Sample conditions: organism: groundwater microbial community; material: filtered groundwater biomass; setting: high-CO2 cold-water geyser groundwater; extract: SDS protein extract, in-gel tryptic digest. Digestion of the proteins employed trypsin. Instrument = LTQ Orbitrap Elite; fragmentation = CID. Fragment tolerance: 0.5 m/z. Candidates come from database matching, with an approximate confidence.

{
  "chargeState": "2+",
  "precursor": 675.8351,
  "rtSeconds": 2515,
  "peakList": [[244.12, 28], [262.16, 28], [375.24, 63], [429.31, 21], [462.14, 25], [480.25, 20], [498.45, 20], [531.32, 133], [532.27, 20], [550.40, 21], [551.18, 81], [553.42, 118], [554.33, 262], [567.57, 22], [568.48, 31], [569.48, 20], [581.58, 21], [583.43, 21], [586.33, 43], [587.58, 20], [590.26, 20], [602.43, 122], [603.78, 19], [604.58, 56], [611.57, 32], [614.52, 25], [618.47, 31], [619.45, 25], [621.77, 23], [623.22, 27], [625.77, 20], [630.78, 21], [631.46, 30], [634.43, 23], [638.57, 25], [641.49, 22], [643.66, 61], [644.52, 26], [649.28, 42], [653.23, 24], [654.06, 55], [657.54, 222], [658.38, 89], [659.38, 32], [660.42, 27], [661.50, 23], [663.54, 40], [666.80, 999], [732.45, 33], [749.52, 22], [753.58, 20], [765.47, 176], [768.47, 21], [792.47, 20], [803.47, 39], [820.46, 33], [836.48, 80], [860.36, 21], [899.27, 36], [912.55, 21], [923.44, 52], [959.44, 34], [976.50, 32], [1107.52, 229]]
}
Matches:
- QDPSSAYAGVISR: 99%
Modified residues: none
Share of listed intensity explained: 60%
Backbone bonds with an ion: 8 of 12
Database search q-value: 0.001
Ion assignments: 262.16 = y2, 375.24 = y3, 531.32 = y5, 532.27 = y5 13C, 554.33 = y11(2+), 586.33 = b6, 602.43 = y6, 666.80 = precursor-H2O(2+), 732.45 = b7-NH3, 749.52 = b7, 765.47 = y7, 803.47 = b8-NH3, 820.46 = b8, 836.48 = y8, 860.36 = b9-NH3, 923.44 = y9, 959.44 = b10-NH3, 976.50 = b10, 1107.52 = y11